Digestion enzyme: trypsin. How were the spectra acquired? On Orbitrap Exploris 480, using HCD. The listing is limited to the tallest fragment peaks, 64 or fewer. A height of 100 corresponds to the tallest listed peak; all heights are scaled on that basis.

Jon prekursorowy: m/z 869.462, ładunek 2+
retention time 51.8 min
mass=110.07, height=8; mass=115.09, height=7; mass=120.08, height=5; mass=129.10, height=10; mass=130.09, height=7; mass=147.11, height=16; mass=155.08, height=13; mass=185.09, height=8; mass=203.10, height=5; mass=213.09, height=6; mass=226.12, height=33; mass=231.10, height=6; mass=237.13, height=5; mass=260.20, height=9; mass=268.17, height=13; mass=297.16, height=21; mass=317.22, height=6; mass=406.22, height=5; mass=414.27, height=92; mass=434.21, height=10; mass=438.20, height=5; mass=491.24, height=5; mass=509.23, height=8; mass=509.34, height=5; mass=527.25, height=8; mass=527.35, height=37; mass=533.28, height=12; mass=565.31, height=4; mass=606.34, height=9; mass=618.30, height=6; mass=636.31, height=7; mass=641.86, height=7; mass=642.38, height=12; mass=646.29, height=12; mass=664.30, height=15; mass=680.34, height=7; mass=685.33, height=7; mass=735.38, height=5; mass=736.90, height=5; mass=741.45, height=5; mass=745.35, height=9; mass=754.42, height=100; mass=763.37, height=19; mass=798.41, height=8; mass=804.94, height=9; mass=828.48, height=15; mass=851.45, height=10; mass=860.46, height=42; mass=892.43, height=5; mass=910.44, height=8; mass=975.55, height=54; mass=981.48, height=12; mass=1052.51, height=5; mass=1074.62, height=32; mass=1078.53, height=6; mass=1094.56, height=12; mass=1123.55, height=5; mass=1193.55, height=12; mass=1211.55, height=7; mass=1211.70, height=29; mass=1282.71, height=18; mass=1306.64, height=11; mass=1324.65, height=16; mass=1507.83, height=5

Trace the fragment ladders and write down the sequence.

Given a precursor m/z of 869.462 and a charge of 2+, the neutral mass equals 1736.909 Da.

Here is the y series, read from the C-terminus and starting from water plus a proton (19.018):
y1 147.11: +128.09 = K
y2 260.20: +113.09 = L/I
y3 317.22: +57.02 = G
y4 414.27: +97.05 = P
y5 527.35: +113.08 = L/I
y6 642.38: +115.03 = D
y7 741.45: +99.07 = V
y8 828.48: +87.03 = S
y9 975.55: +147.07 = F
y10 1074.62: +99.07 = V
y12 1282.71: +208.09 = a gap (could be A + H, in either order)
y14 1507.83: +225.12 = a gap (could be P + Q, in either order)
From the final y ion to the full peptide (MH+): 230.09 = a gap (could be E + T, in either order)

Here is the b series, read from the N-terminus and starting from a proton (1.007):
b2 231.10: +230.09 = a gap (could be E + T, or M + V, in either order)
b? 527.25: +296.15 = residues not identified by this step
b? 664.30: +137.05 = H
b? 763.37: +99.07 = V
b? 910.44: +147.07 = F
b? 1324.65: +414.21 = residues not identified by this step

Across the two ladders, b 527.25 to the complement of y 1282.71: 71.04 = A

Partial sequence: [gap 230.09][gap 225.12]AHVFSVDLPGLK. Mass does not tell L from I, so L stands for either.

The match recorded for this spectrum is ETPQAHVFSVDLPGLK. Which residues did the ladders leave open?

The gap of 230.09 is ET, calculated 230.090.
The gap of 225.12 is PQ, calculated 225.111.
Whole peptide: calculated 1736.910 Da, measured 1736.909.

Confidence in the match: 0.99
Fragment assignments: 147.11: y1, 260.20: y2, 317.22: y3, 414.27: y4, 527.35: y5, 642.38: y6, 741.45: y7, 828.48: y8, 975.55: y9, 1074.62: y10, 606.34: y11(2+), 1282.71: y12, 641.86: y12(2+), 1507.83: y14, 754.42: y14(2+), 804.94: y15(2+), 231.10: b2, 527.25: b5, 664.30: b6, 763.37: b7, 910.44: b8, 1324.65: b12, 129.10: y1-18, 130.09: y1-17, 213.09: b2-18, 438.20: b4-18, 509.23: b5-18, 646.29: b6-18, 892.43: b8-18, 1078.53: b10-18, 1193.55: b11-18, 1306.64: b12-18, 203.10: a2, 636.31: a6, 735.38: a7, 860.46: precursor-18(2+), 155.08: internal PG, 226.12: internal PQ, 237.13: internal HV, 268.17: internal LPG, 297.16: internal PQA, 434.21: internal PQAH, 533.28: internal PQAHV, 110.07: imm H, 120.08: imm F